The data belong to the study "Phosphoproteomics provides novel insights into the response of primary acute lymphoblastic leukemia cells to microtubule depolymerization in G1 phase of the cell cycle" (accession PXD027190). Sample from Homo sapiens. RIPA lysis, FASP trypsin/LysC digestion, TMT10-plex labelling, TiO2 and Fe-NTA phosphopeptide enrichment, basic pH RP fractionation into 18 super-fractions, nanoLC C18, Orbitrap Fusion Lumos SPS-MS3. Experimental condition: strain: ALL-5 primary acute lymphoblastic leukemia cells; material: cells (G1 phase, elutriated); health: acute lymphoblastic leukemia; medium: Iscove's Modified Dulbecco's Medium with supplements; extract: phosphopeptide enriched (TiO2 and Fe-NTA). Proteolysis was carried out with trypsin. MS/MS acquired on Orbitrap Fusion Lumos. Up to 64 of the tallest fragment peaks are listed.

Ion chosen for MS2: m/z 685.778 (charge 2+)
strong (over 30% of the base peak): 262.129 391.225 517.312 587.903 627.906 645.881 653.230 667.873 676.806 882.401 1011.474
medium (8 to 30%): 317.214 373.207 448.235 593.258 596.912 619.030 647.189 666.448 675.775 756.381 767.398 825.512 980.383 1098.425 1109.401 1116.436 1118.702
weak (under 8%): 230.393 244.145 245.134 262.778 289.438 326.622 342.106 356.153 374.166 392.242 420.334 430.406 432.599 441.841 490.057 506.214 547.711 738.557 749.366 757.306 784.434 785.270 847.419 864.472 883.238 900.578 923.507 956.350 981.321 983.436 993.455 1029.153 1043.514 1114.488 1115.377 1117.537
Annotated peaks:
m/z 506.21: y4
m/z 593.26: y5
m/z 317.21: b1
m/z 448.24: b2
m/z 980.38: b6
m/z 1109.40: b7
m/z 244.15: y2-H2O
m/z 374.17: y3-NH3
m/z 956.35: y8-H3PO4
m/z 882.40: b6-H3PO4
m/z 1098.43: b8-H3PO4
Interpretation: [TMT6plex]-SMS[Phospho]YSDESR (prob. 75%) / [TMT6plex]-SMSYS[Phospho]DESR (prob. 25%)
Localization is not certain.
Protein: Serine/threonine-protein kinase SMG1 (SMG1, Q96Q15) | Location: 140-148 | Observed mass: 1369.541 Da